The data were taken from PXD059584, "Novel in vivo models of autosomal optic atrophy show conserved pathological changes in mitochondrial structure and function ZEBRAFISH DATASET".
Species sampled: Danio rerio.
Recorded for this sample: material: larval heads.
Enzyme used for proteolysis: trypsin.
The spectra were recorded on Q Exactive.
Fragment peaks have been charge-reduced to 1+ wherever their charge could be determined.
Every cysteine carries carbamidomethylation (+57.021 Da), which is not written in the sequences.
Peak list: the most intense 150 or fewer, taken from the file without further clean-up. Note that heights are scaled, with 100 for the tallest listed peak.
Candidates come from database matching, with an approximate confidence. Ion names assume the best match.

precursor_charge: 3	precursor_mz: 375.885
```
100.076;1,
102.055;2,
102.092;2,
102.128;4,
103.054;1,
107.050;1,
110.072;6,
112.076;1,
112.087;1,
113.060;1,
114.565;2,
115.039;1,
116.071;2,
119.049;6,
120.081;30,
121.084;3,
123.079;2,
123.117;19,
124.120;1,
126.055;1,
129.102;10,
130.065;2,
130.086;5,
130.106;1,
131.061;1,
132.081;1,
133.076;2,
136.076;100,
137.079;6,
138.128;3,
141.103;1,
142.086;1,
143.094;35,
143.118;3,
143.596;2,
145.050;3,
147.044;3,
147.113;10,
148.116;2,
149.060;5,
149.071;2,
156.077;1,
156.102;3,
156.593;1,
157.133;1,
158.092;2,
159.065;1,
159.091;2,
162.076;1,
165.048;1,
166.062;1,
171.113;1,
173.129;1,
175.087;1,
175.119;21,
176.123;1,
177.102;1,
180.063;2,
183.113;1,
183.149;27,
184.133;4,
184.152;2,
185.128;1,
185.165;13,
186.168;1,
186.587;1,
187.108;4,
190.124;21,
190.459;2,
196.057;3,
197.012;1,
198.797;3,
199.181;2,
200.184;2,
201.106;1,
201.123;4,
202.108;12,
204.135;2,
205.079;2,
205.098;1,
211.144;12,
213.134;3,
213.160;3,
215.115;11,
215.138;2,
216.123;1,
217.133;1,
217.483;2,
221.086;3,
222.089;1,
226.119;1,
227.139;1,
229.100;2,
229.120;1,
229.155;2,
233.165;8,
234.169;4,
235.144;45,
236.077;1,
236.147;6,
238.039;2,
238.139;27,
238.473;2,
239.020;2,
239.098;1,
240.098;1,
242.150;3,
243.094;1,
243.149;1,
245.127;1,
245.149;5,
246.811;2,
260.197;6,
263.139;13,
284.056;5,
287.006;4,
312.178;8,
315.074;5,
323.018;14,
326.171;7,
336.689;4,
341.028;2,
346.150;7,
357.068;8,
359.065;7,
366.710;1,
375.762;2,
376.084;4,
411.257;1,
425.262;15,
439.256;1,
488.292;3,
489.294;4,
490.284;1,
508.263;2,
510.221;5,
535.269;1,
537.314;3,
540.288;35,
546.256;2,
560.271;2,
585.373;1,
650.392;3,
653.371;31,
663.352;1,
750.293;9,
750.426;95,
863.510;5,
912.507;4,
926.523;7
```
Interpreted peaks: 110.072 -> imm H; 112.087 -> imm R-NH3; 136.076 -> imm Y; 137.079 -> imm Y isotope; 156.593 -> y2++; 158.092 -> y1-NH3; 175.119 -> y1; 176.123 -> y1 isotope; 183.149 -> internal LP-CO; 184.152 -> internal LP-CO isotope; 185.165 -> internal VL-CO; 186.168 -> internal VL-CO isotope; 201.123 -> internal LD-CO; 211.144 -> internal LP; 213.134 -> y3++; 213.160 -> internal VL; 229.120 -> internal LD; 235.144 -> a2; 236.147 -> a2 isotope; 245.127 -> b2-H2O; 263.139 -> b2; 312.178 -> y2; 326.171 -> internal PLD; 366.710 -> y6-H2O++; 425.262 -> y3; 439.256 -> internal LPLD; 540.288 -> y4; 653.371 -> y5; 750.426 -> y6; 863.510 -> y7
Suggested sequence: YVLPLDIHR
Certainty: confident, 99%
Mods: none; Molecular formula: C53H84N14O13; Calculated mass: 1124.6342 Da; Matched intensity: 50%; Cleavages seen: 7 of 8; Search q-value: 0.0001; Precursor neutral mass: 1124.633 Da